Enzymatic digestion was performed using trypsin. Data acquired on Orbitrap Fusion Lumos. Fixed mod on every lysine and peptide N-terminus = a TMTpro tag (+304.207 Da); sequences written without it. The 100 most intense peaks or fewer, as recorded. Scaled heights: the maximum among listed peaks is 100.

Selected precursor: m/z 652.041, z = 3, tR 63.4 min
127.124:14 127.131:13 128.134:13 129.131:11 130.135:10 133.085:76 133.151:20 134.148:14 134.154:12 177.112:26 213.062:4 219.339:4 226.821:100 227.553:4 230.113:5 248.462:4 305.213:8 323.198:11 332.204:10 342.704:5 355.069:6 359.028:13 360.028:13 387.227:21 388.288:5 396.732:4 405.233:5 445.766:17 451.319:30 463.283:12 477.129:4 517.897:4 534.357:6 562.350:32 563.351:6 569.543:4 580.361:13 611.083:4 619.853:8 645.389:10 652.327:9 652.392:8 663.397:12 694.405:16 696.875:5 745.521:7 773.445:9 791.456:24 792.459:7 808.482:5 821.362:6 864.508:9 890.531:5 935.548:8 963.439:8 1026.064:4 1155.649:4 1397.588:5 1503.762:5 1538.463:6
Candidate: SAVTQVEAGLNEK
Match confidence: almost certain
Formula: C72[13C]14H146N18[15N]4O28; Calculated mass: 1953.1028 Da; Intensity explained: 42%; Cleavages seen: 10 of 12; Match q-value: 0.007; Source protein: Putative Zn-dependent protease (tldD, Q6MPA1); Cleavage: one end was not made by the enzyme
Peak annotations: 451.319 is y1 | 580.361 is y2 | 694.405 is y3 | 864.508 is y5 | 935.548 is y6 | 463.283 is b2 | 562.350 is b3 | 663.397 is b4 | 791.456 is b5 | 890.531 is b6 | 645.389 is b4-H2O | 773.445 is b5-H2O | 534.357 is a3 | 305.213 is tag ion | 127.124 is tag reporter | 127.131 is tag reporter | 128.134 is tag reporter | 129.131 is tag reporter | 130.135 is tag reporter | 133.151 is tag reporter | 134.148 is tag reporter | 134.154 is tag reporter | 563.351 is b3 13C | 792.459 is b5 13C